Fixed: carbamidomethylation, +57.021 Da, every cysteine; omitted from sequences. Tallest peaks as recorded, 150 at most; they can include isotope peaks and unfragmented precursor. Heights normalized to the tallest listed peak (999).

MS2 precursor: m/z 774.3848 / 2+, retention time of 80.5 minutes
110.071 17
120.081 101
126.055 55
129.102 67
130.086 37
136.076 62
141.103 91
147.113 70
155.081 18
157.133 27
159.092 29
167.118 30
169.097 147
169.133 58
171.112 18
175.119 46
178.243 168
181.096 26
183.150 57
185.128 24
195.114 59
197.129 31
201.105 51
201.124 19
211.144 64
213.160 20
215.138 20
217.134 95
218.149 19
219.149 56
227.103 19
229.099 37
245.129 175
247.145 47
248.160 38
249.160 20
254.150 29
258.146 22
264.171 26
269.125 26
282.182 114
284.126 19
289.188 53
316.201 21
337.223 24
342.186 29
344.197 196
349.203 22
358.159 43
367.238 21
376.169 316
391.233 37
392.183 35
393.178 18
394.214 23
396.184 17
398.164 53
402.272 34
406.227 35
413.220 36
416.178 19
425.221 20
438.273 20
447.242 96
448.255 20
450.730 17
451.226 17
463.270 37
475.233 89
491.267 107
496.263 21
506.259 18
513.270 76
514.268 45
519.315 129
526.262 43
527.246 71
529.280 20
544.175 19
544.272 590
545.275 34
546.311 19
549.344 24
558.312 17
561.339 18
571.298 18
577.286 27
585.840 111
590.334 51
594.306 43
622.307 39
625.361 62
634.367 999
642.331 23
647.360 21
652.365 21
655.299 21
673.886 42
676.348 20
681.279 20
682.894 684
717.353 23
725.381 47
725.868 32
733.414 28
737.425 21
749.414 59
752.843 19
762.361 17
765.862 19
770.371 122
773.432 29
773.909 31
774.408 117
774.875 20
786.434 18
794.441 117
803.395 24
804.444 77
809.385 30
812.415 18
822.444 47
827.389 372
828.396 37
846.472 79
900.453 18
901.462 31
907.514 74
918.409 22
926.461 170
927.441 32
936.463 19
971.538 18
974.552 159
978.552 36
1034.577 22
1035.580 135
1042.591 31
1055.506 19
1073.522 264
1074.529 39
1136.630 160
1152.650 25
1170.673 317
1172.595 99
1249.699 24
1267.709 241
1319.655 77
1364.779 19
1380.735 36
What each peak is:
y1 147.113
y5 544.272
y7 770.371
y8 827.389
y9 926.461
y10 1073.522
y11 1172.595
y12 1319.655
b2 229.099
b3 376.169
b4 475.233
b5 622.307
y1-H2O 129.102
y1-NH3 130.086
y2-H2O 258.146
y5-H2O 526.262
y5-NH3 527.246
y6-H2O 655.299
y8-H2O 809.385
y10-H2O 1055.506
b3-H2O 358.159
a2 201.105
a4 447.242
a5 594.306
parent-NH3²⁺ 765.862
VGP internal 254.150
PGN internal 269.125
GPE internal 284.126
PFV internal 344.197
FVF internal 394.214
PFVF internal 491.267
PFVFV internal 590.334
PFVFVG internal 647.360
Imm-F 120.081
y5 isotope 545.275
y8 isotope 828.396
y10 isotope 1074.529
Candidate: MPFVFVGPEPGNEK (confidence 0.99)
Molecular formula: C72H106N16O20S | Calculated mass: 1546.7490 Da | Precursor error: +3.9 ppm | Cleavages seen: 8 of 13 | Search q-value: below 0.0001 | Observed mass: 1546.755 Da
Apparently also in the isolation window: APIMTGALGSTFIAAK/2 at m/z 774.93, with b2 169.097, y2 218.149, b3 282.182, y3 289.188, y4 402.272, b4 413.220, b5 514.268, b7 642.331, y8 794.441, y11 1035.580, y12 1136.630

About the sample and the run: Sample species: Moorella thermoacetica ATCC 39073. Proteins extracted with 1% SDS and 8 M urea, sonicated, trypsin digested, C18 spin column cleanup; EASY-nano-LC 1200 coupled to Orbitrap Fusion Lumos, DDA, label-free. Experimental condition: strain: ATCC 39073. Protein cleavage by trypsin. The mass spectrometer used was Orbitrap Fusion Lumos, with HCD as the fragmentation method.